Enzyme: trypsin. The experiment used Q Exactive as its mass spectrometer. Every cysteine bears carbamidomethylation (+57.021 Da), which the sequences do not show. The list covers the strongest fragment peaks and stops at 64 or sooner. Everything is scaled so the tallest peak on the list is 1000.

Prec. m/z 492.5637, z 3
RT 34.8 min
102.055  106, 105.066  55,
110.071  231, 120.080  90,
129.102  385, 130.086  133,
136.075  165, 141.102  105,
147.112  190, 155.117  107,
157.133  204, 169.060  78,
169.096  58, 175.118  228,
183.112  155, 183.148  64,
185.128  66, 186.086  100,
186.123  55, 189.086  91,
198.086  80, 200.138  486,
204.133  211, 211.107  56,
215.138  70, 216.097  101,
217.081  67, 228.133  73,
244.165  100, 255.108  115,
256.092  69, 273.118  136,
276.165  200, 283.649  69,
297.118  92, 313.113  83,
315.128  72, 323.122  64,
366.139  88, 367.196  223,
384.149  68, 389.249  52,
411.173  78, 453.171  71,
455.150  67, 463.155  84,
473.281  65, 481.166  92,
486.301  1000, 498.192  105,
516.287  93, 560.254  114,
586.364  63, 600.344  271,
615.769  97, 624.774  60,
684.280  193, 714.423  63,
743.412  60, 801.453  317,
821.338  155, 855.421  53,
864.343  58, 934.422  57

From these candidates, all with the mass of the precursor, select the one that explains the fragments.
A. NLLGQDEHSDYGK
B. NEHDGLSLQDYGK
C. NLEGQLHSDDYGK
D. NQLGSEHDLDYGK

C, NLEGQLHSDDYGK.

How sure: 99%
Ion assignments: 102.06: imm E, 110.07: imm H, 129.10: y1-H2O+, 130.09: y1-NH3+, 136.08: imm Y, 147.11: y1+, 186.12: y2-H2O+, 200.14: a2+, 204.13: y2+, 211.11: b2-NH3+, 228.13: b2+, 297.12: int. EGQ-H2O, 315.13: int. EGQ, 367.20: y3+, 411.17: y7++, 455.15: int. HSDD, 560.25: y10++, 615.77: y11-H2O++, 624.77: y11++, 684.28: y6+, 821.34: y7+, 934.42: y8+